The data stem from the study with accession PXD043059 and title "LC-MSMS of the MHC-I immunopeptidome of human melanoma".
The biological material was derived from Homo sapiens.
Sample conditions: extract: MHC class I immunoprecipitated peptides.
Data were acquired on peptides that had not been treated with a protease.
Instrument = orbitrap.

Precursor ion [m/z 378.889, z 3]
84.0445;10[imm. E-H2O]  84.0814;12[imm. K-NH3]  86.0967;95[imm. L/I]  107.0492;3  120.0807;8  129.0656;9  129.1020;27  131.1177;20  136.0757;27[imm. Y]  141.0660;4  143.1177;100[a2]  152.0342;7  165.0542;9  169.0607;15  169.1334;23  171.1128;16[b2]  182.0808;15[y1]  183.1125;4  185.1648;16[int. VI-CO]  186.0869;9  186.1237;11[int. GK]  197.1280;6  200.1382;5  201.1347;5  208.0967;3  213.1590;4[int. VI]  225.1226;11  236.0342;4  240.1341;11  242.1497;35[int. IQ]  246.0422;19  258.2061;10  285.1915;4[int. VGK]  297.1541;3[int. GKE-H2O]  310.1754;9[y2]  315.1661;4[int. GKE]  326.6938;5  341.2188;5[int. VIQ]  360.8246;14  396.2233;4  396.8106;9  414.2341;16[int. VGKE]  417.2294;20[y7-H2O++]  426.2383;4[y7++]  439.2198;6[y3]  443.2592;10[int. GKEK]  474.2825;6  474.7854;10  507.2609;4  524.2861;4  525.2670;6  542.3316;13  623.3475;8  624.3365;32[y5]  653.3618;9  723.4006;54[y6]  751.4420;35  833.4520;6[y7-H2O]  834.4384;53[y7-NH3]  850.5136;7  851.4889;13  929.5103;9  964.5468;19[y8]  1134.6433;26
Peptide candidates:
1) AVIQVGKEKY | 99%
Chemical formula: C52H87N13O15 | Theoretical neutral mass: 1133.6445 Da | Cleavages seen: 7 of 9 | Source protein: Rab11 family-interacting protein 1 (RAB11FIP1, Q6WKZ4) | Location: 43-52 | Order not fixed by the main ion series: A1-V2, G6-K7